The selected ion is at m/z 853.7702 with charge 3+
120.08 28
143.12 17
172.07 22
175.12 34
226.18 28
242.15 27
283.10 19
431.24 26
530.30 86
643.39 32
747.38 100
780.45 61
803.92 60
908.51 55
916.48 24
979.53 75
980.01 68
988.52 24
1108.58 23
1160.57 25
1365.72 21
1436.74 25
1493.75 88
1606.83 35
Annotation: y1 = 175.12 | y4 = 431.24 | y5 = 530.30 | y6 = 643.39 | y7 = 780.45 | y8 = 908.51 | y9 = 979.53 | y10 = 1108.58 | y13 = 1436.74 | y14 = 1493.75 | y14++ = 747.38 | y15 = 1606.83 | y15++ = 803.92 | y18++ = 988.52 | b2 = 172.07 | y18-NH3++ = 980.01 | b3-NH3 = 283.10 | int IQ = 242.15
Top hit: GNQNGIQQLLGAEQEAQHIVNAAR
Reliability: 99%
Elemental formula: C106H175N37O37 | Calculated mass: 2558.2950 Da | Error: -2.4 ppm | Explained intensity: 86% | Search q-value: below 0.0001 | Protein: V-type proton ATPase subunit G (LOC101254490, A0A3Q7GPN6)

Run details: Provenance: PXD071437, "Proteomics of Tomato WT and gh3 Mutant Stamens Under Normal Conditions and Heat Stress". The sample was sourced from Solanum lycopersicum. Sample conditions: strain: Micro-Tom; material: stamens from 10 mm floral buds. The peptides result from digestion with trypsin. The instrument in this experiment was Q Exactive.